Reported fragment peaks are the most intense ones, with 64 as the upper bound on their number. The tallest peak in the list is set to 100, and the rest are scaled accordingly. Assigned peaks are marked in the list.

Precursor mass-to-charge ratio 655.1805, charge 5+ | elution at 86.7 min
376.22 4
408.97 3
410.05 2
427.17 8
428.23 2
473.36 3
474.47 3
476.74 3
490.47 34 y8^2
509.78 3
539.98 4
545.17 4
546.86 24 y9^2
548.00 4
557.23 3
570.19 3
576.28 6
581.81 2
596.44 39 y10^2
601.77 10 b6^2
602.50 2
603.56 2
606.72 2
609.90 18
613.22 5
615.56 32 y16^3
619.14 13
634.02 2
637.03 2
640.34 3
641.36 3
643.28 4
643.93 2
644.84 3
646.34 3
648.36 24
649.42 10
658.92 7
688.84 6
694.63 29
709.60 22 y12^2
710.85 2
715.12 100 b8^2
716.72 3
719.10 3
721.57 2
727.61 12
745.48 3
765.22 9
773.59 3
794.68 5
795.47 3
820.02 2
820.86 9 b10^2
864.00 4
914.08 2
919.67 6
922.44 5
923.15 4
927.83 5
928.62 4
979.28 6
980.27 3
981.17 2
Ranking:
1. (+229.16)-K(+229.16)QEWTAIIPNSQLIVIPYPHNVPR (90%)
PTMs: a TMT 6/10/11-plex tag on the N-terminus and a TMT 6/10/11-plex tag on K1
Molecular formula: C147[13C]8H245N37[15N]2O38
Mass error: +0.4 ppm
Share of listed intensity explained: 48%
Bonds covered: 7 of 23
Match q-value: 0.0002

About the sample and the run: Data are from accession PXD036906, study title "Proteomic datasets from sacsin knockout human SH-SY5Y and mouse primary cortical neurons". Species sampled: Mus musculus. Cleavage enzyme: trypsin. Frag. method: CID. Fragment tolerance: 0.5 m/z.